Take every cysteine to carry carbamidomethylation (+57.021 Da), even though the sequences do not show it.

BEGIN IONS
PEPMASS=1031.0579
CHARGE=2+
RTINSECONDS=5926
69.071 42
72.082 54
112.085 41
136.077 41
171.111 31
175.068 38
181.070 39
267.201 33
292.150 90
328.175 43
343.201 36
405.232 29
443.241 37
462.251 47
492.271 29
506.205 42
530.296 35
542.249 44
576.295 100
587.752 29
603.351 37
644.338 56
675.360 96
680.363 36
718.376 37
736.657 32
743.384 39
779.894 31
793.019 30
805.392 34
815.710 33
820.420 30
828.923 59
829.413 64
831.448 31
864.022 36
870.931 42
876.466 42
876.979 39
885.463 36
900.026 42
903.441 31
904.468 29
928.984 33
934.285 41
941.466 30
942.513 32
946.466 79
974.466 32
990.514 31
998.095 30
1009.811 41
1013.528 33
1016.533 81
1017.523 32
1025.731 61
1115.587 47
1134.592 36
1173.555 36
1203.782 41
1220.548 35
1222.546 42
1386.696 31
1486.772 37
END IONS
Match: VLDKFDQGIVDGVVNGISSV
P(correct): 99%
Calculated mass: 2060.0790 Da
Precursor mass error: +10.8 ppm
Cleavages seen: 13 of 19
Protein: NADH dehydrogenase, subunit L (Ubiquinone) (nuoL, I3R392)
Location: 617-636
Order not shown by the fragments: V1-F5, Q7-G8, S19-V20
Fragment ions: y(3) (292.15) | y(4) (405.23) | y(5) (462.25) | y(6) (576.30) | y(7) (675.36) | y(9) (831.45) | y(10) (946.47) | b(5) (603.35) | b(6) (718.38) | b(8) (903.44) | b(9) (1016.53) | b(10) (1115.59) | b(12)++ (644.34) | b(13) (1386.70) | b(14)++ (743.38) | b(16)++ (828.92) | b(17)++ (885.46) | b(18)++ (928.98) | b(7)-NH3 (829.41) | b(16)-NH3++ (820.42) | b(17)-H2O++ (876.47) | b(17)-NH3++ (876.98) | imm. V (72.08)

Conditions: Organism(s): Haloferax mediterranei ATCC 33500. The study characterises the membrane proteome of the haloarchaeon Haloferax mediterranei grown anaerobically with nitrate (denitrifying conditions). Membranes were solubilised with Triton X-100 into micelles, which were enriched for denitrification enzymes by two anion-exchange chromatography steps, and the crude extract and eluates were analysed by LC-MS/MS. Sample conditions: strain: R-4 (ATCC 33500); material: membrane fraction (detergent micelles); genotype: wild type; treatment: anaerobic with 50 mM nitrate (denitrifying); time: 6 days anaerobic incubation; medium: 20% salt water with 0.5% yeast extract; extract: Triton X-100 solubilised membrane proteins; method: reversed-phase peptide LC, positive ESI QTOF, Auto MS/MS. For digestion, trypsin was used. Fragmentation was done with CID.